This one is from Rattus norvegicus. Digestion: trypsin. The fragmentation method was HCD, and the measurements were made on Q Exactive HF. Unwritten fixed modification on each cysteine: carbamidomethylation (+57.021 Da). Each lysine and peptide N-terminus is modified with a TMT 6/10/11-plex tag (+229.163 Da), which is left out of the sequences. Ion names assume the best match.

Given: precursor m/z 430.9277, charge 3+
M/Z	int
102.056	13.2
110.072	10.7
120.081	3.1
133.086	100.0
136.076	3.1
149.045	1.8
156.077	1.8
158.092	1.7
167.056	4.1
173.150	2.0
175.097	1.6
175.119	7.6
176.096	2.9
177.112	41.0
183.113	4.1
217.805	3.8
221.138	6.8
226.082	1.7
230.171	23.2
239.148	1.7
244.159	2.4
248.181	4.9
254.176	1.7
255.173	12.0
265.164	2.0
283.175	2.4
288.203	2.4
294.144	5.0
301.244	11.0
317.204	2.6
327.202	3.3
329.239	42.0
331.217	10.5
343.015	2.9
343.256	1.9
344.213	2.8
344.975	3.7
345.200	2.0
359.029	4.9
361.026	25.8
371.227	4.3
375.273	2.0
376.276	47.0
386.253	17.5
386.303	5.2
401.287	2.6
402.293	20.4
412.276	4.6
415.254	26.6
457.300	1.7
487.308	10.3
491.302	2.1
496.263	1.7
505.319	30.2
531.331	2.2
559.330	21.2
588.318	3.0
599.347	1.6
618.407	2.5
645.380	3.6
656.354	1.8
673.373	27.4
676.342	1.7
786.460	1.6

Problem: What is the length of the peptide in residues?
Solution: 7 residues long.

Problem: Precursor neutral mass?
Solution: 1289.761 Da [(m/z − 1.00728) × 3].

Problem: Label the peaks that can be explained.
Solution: 376.276 y1, 505.319 y2, 673.373 b4, 230.171 cleaved tag, 559.330 b3, 402.293 a2, 102.056 imm E, 331.217 b1, 487.308 y2-H2O, 412.276 b2-H2O, 645.380 a4, 618.407 y3, 244.159 y2-H2O++, 531.331 a3, 786.460 b5

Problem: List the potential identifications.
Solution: TVENLEK
Estimated probability: 95%

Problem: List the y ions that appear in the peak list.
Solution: y1, y2 and y3.

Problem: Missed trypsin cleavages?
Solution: The peptide contains none.

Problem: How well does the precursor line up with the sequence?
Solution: The expected m/z is 430.9272, making the error +1.2 ppm.